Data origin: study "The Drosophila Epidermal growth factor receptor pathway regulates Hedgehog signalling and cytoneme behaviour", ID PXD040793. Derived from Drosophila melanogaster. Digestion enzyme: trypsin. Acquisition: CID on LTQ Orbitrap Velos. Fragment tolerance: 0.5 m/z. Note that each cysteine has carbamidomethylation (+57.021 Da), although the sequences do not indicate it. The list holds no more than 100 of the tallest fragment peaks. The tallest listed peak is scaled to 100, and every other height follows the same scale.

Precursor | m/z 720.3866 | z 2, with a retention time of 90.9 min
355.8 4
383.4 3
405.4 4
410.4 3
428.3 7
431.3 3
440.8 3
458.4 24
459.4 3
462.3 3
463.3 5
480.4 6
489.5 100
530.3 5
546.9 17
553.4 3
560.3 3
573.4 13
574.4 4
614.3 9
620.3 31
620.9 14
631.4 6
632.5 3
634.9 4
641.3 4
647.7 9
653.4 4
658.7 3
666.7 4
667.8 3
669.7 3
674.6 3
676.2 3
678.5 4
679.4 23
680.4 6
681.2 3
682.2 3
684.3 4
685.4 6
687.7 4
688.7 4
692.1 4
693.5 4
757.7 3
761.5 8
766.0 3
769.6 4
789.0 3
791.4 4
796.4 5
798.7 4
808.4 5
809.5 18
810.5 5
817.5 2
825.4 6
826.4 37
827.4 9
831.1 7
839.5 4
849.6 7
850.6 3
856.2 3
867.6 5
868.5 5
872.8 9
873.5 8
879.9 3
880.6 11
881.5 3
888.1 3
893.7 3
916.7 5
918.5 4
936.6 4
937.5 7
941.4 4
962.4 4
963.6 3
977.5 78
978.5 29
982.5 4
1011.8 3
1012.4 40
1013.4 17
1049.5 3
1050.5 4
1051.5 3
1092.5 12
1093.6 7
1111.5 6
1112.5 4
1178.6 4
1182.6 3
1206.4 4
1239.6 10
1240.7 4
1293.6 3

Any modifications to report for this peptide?
Negative.

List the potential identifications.
SIFDPAVHDALVR (99%)

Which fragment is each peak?
ion	m/z
y4	458.4
y5	573.4
y7	809.5
y8	880.6
y9	977.5
y9(2+)	489.5
y10	1092.5
y10(2+)	546.9
y11	1239.6
y11(2+)	620.3
b4	463.3
b5	560.3
b6	631.4
b9	982.5
b6-NH3	614.3
y4 M+1	459.4
y5 M+1	574.4
b6 M+1	632.5
y7 M+1	810.5
y8 M+1	881.5
y9 M+1	978.5
y10 M+1	1093.6
y11 M+1	1240.7

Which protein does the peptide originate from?
Tryptophan 2,3-dioxygenase (v, P20351), residues 250 to 262.

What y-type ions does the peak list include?
y4, y5, y7, y8, y9, y10 and y11.